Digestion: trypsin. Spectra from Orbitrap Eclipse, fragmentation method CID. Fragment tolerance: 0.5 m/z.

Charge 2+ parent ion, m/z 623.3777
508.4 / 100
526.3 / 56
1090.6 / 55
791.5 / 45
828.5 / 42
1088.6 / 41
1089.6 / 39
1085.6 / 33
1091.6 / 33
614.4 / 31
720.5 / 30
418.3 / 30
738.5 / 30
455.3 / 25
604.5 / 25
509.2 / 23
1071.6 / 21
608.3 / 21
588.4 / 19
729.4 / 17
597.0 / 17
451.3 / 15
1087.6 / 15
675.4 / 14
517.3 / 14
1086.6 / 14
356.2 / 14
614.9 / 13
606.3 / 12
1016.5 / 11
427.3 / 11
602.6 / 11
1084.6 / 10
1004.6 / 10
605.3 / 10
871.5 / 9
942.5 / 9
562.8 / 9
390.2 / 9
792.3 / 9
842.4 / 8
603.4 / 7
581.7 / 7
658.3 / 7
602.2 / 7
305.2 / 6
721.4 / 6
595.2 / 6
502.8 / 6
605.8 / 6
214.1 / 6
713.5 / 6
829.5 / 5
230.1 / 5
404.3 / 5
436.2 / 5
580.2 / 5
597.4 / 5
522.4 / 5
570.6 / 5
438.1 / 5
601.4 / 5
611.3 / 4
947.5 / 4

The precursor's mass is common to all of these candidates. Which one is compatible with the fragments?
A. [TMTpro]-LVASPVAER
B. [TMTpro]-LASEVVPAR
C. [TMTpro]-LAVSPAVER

Chosen: A ([TMTpro]-LVASPVAER).

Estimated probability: 99%
Annotated peaks: 356.2 = y7-H2O++, 390.2 = a1+, 418.3 = b1+, 517.3 = b2+, 588.4 = b3+, 614.4 = precursor-H2O++, 658.3 = y6+, 675.4 = b4+, 729.4 = y7+, 828.5 = y8+, 829.5 = y8+ 13C, 871.5 = b6+, 942.5 = b7+, 1071.6 = b8+